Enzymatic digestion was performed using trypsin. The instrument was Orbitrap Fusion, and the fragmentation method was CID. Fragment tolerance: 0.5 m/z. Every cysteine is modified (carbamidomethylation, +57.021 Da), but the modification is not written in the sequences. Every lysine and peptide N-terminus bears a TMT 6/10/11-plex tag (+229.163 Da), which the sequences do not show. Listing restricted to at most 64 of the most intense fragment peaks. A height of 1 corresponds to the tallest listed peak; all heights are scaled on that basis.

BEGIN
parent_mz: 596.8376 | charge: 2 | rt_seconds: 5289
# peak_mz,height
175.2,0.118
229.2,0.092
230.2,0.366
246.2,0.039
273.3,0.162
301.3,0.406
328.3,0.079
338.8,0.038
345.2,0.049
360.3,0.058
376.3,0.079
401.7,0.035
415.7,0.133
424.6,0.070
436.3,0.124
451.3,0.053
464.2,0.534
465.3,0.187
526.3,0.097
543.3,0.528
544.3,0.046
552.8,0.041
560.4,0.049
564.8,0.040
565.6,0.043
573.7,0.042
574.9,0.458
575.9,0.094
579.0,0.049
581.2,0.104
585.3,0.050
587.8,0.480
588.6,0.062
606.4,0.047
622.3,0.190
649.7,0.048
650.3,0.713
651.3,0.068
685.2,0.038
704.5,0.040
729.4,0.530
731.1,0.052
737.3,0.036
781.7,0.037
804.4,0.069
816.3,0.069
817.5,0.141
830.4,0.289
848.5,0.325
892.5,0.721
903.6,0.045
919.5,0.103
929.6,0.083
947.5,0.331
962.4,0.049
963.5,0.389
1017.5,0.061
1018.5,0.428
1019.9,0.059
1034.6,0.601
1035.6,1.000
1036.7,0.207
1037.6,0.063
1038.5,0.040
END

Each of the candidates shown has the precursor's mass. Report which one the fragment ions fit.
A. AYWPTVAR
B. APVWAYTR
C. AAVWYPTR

A

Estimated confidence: high, 99%
Assigned peaks:
| m/z | ion |
|---|---|
| 175.2 | y1 |
| 229.2 | y2-NH3 |
| 246.2 | y2 |
| 273.3 | a1 |
| 301.3 | b1 |
| 328.3 | y3-NH3 |
| 345.2 | y3 |
| 436.3 | a2 |
| 464.2 | b2 |
| 465.3 | b2 isotope |
| 526.3 | y5-NH3 |
| 543.3 | y5 |
| 544.3 | y5 isotope |
| 587.8 | prec-H2O 2+ |
| 622.3 | a3 |
| 650.3 | b3 |
| 651.3 | b3 isotope |
| 729.4 | y6 |
| 830.4 | b5-H2O |
| 848.5 | b5 |
| 892.5 | y7 |
| 919.5 | a6 |
| 929.6 | b6-H2O |
| 947.5 | b6 |
| 1018.5 | b7 |